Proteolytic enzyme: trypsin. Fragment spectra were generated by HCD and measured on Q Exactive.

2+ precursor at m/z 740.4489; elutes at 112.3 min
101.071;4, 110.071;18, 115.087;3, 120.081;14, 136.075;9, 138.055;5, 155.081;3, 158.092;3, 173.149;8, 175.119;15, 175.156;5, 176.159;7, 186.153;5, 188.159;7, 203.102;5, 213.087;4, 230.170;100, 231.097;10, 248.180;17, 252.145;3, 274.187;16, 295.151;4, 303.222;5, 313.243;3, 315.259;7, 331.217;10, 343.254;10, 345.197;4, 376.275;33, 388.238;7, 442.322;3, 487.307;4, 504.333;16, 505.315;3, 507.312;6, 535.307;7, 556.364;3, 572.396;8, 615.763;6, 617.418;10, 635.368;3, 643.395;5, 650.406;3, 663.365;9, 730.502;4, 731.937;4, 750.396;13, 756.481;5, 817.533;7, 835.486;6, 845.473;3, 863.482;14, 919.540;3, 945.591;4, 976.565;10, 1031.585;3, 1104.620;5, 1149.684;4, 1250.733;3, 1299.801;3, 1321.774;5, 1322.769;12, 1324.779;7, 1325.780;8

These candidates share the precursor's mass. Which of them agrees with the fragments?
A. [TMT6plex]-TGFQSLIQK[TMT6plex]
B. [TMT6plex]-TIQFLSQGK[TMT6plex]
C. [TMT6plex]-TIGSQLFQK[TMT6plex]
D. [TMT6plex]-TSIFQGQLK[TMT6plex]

A, peptide [TMT6plex]-TGFQSLIQK[TMT6plex]. Matched fragment ions of the b and y series: 15 for A, 5 for B, 6 for C and 6 for D.

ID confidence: 0.99
Explained peaks:
m/z 230.170: tag ion
m/z 376.275: y1
m/z 504.333: y2
m/z 863.482: b6
m/z 120.081: F immonium
m/z 750.396: b5
m/z 331.217: b1
m/z 976.565: b7
m/z 617.418: y3
m/z 663.365: b4
m/z 535.307: b3
m/z 817.533: y5
m/z 388.238: b2
m/z 507.312: a3
m/z 835.486: a6
m/z 303.222: a1
m/z 1104.620: b8
m/z 731.937: p-NH3²⁺
m/z 487.307: y2-NH3
m/z 1149.684: y8
m/z 945.591: y6
m/z 730.502: y4
m/z 101.071: Q immonium
m/z 845.473: b6-H2O
m/z 635.368: a4